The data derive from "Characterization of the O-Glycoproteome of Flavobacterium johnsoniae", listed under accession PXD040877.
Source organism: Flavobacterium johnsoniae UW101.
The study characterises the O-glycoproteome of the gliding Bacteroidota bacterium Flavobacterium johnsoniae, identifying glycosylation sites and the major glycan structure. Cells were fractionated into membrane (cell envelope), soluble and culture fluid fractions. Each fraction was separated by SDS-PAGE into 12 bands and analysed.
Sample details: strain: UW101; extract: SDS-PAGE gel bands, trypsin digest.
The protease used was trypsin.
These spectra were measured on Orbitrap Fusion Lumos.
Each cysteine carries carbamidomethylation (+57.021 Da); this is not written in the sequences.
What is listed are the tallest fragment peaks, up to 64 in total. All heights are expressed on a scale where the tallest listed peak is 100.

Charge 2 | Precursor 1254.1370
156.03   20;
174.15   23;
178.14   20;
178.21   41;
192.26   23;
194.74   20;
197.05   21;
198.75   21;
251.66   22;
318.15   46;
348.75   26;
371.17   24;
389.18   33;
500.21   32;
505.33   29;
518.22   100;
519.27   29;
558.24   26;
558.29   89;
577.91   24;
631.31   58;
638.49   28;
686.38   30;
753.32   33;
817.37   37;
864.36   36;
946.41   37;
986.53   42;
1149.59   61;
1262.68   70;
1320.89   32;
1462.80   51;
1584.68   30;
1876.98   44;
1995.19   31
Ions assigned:
558.29,y5
686.38,y6 +K
986.53,y10
1149.59,y11 +Y
1262.68,y12 +L
1462.80,y14 +SI
1876.98,y18
318.15,b3 +[Acetyl]-AFG
389.18,b4 +A
518.22,b5 +E
631.31,b6 +I
817.37,b8 +AD
946.41,b9 +E
371.17,b4-18
500.21,b5-18
Proposed peptide: [Acetyl]-AFGAEIADEVSILYGGSVKPENAK (probable)
Modifications: acetylation on the N-terminus
Calculated monoisotopic mass: 2506.2591 Da
Error: +0.1 ppm
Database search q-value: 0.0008
Protein: Triosephosphate isomerase (tpiA, A5FE44)
Protein positions: 197-220
Organism: Flavobacterium johnsoniae
Neutral mass: 2506.259 Da
Order taken from the database: A1-G3, A7-D8, S11-I12, G15-V18, P20-K24